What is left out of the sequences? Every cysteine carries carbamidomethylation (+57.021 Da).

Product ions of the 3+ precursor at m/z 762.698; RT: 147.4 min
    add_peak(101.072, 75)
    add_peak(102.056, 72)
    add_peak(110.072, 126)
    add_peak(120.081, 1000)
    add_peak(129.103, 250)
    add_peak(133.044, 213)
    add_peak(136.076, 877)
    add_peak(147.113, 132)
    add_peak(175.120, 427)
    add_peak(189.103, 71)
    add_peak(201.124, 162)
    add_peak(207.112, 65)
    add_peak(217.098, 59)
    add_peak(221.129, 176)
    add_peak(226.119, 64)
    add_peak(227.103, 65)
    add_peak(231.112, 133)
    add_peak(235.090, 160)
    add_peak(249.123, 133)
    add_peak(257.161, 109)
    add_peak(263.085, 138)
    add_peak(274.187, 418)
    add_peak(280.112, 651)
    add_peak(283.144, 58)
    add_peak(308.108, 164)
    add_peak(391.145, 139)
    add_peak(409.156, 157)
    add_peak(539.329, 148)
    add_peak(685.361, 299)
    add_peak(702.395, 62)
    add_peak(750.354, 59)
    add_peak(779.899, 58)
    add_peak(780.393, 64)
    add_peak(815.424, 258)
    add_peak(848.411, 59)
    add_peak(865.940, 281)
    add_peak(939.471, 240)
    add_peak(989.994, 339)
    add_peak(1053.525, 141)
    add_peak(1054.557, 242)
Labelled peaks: 175.120 (y1 +R), 274.187 (y2 +V), 1053.525 (y8), 779.899 (y12++), 865.940 (y14++ +TA), 939.471 (y15++ +F), 989.994 (y16++ +T), 308.108 (b2 +CF), 409.156 (b3 +T), 257.161 (y2-NH3), 391.145 (b3-H2O), 133.044 (a1), 280.112 (a2), 221.129 (int(FT-CO)), 231.112 (int(FT-H2O)), 249.123 (int(FT)), 102.056 (imm E), 120.081 (imm F), 136.076 (imm Y)
Likeliest peptide: CFTFTASFN[+0.9840]RPNLYYEVR - moderate, 75%; else CFTFTASFNRPN[+0.9840]LYYEVR - very weak, 10%
The fragments leave the site open.
From protein: ATP-dependent DNA helicase Q1 (RECQL, P46063); Protein positions: 274-291; Species: Homo sapiens

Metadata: Species sampled: Homo sapiens. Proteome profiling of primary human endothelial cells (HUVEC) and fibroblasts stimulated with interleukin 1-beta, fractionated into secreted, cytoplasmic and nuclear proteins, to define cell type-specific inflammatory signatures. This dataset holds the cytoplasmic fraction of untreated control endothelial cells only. Experimental condition: strain: HUVEC (primary human umbilical vein endothelial cells); material: endothelial cells; extract: cytoplasmic protein fraction; treatment: untreated control; method: Q Exactive, data-dependent acquisition, label-free. The protease used was trypsin. The spectra were recorded with HCD fragmentation.